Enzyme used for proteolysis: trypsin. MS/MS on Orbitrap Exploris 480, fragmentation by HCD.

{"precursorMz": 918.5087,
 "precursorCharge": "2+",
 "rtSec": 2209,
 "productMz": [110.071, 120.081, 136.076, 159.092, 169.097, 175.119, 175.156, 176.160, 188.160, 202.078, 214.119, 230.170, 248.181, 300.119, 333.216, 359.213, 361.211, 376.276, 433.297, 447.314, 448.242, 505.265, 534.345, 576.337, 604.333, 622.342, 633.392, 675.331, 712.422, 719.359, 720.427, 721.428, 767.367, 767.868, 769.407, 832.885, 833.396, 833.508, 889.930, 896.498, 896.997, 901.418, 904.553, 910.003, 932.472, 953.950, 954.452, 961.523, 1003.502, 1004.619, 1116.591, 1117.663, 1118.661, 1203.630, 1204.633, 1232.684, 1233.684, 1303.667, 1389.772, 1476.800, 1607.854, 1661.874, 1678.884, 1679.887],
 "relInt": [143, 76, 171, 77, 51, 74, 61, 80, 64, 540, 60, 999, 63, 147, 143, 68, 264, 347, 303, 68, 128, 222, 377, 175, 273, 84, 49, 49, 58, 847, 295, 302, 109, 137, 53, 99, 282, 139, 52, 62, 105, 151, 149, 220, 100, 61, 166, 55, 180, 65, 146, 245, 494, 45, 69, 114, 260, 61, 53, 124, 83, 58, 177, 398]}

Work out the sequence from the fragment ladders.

The neutral mass calculated from the precursor m/z 918.5087 and charge 2+ is 1835.003 Da.

y fragments, read from the C-terminus, starting with one water and one proton (19.018):
y1 376.276: +357.258 = K(+229.16)
y2 433.297: +57.021 = G
y3 534.345: +101.048 = T
y4 720.427: +186.082 = W
y5 833.508: +113.081 = L/I
y6 904.553: +71.045 = A
y8 1117.663: +213.110 = a gap that fits G + R, or N + V (order open)
y9 1232.684: +115.021 = a gap consistent with D
The gap from the last y ion to the whole peptide (MH+) is 603.33, which corresponds to a gap that this step does not resolve

For the b series, read from the N-terminus and start from a proton (1.007):
b1 361.211: +360.204 = M with the terminal +229.16
b2 448.242: +87.031 = S
b3 505.265: +57.023 = G
b4 604.333: +99.068 = V
b5 719.359: +115.026 = a gap consistent with D
b6 833.396: +114.037 = N
b7 932.472: +99.076 = V
b8 1003.502: +71.030 = A
b9 1116.591: +113.089 = L/I

From these steps alone: (tmt)-MSGV<115.026>NVALWTGK(tmt). Read L as L or I.

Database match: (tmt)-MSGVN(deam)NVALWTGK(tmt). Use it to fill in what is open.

The gap of 115.026 is N(deam), calculated 115.027.
Its calculated mass is 1835.002 Da, and the precursor gives 1835.003.

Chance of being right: 99%
Matched peaks: {"W immonium": 159.092, "internal NV": 214.119, "whole tag": 230.170, "a1": 333.216, "b1": 361.211, "y1": 376.276, "y2": 433.297, "b2": 448.242, "b3": 505.265, "y3": 534.345, "a4": 576.337, "b4": 604.333, "b5": 719.359, "y4": 720.427, "b6": 833.396, "y5": 833.508, "y6": 904.553, "precursor-17^2+": 910.003, "b7": 932.472, "b8": 1003.502, "b9": 1116.591, "y8": 1117.663, "y9": 1232.684}